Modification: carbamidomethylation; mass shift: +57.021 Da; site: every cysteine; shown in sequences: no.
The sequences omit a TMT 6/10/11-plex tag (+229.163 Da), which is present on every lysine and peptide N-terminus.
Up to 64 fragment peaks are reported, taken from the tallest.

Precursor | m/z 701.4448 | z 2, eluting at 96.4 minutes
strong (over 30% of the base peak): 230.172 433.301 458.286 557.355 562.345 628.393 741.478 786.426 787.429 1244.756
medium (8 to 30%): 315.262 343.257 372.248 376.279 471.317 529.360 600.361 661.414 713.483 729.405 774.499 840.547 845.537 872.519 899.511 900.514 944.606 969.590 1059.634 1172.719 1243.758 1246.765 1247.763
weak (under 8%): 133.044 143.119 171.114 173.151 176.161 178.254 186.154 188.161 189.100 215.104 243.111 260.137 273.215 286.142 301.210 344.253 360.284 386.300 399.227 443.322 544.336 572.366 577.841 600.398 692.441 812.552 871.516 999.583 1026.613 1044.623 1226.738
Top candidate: LDVALVEGK
Posterior probability: 0.99
Modified residues: only the fixed ones | Molecular formula: C58[13C]8H114N12[15N]2O18 | Precursor mass error: +7.5 ppm | Explained intensity: 64% | Bonds covered: 8 of 8 | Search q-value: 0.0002 | Neutral mass: 1400.875 Da
Explained peaks: 458.29 b2, 230.17 intact tag, 628.39 b4, 741.48 b5, 433.30 y2, 557.36 b3, 562.35 y3, 845.54 y6, 661.41 y4, 840.55 b6, 944.61 y7, 774.50 y5, 1059.63 y8, 343.26 b1, 969.59 b7, 315.26 a1, 376.28 y1, 713.48 a5, 529.36 a3, 600.40 a4, 286.14 DVA internal, 399.23 DVAL internal, 544.34 y3-H2O, 1026.61 b8, 812.55 a6, 171.11 VA internal, 143.12 VA-CO internal, 692.44 p-H2O^2, 215.10 DV internal

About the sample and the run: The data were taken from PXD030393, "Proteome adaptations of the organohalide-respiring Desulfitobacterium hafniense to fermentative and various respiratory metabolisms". Species of origin: Desulfitobacterium hafniense DCB-2. Sample conditions: strain: DCB-2; material: cells; extract: OFF-Gel peptide fraction; fraction: 01. Peptides were produced with trypsin as the protease. Instrument: Orbitrap Fusion Lumos, HCD.